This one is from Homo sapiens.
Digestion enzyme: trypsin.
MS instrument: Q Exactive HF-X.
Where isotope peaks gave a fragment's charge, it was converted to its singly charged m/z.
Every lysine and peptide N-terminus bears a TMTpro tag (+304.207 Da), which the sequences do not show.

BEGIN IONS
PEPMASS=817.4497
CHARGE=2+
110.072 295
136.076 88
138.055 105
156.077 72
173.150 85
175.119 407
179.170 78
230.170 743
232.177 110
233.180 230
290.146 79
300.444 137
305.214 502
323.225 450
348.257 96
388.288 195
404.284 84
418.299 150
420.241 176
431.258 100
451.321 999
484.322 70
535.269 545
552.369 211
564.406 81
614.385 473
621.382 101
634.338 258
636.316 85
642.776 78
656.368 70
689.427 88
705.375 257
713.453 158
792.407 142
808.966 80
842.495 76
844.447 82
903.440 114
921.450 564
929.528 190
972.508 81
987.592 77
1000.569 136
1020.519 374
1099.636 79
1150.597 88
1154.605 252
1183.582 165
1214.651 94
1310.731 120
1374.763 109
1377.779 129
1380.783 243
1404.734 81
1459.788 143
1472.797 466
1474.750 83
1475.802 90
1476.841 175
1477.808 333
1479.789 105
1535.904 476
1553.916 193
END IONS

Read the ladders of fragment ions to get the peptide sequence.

The precursor ion at m/z 817.4497 carries charge 2+, so its neutral mass is 1632.885 Da.

Reading from the C-terminal end, the y series starts at water plus a proton (19.018):
y1 451.321: +432.303 = K(+304.21)
y2 614.385: +163.064 = Y
y3 713.453: +99.068 = V
y4 842.495: +129.042 = E
y5 929.528: +87.033 = S
y6 1000.569: +71.041 = A
y7 1099.636: +99.067 = V
y8 1214.651: +115.015 = D
Between the last y ion and the whole peptide (MH+): 419.24 = D with the terminal +304.21

The b-ion series, read from the N-terminus, with a start of 1.007 (one proton):
b1 420.241: +419.234 = D with the terminal +304.21
b2 535.269: +115.028 = D
b3 634.338: +99.069 = V
b4 705.375: +71.037 = A
b5 792.407: +87.032 = S
b6 921.450: +129.043 = E
b7 1020.519: +99.069 = V
b8 1183.582: +163.063 = Y
Going from the last b ion to the whole peptide (MH+ minus water): 432.30 = K(+304.21)

So the match is DDVASEVYK, and its mass works out to 1632.886 Da.

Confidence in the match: 99%
Identified fragments:
m/z 136.076: immonium Y
m/z 305.214: tag ion
m/z 420.241: b1
m/z 451.321: y1
m/z 535.269: b2
m/z 614.385: y2
m/z 634.338: b3
m/z 705.375: b4
m/z 713.453: y3
m/z 792.407: b5
m/z 842.495: y4
m/z 903.440: b6-18
m/z 921.450: b6
m/z 929.528: y5
m/z 1000.569: y6
m/z 1020.519: b7
m/z 1099.636: y7
m/z 1183.582: b8
m/z 1214.651: y8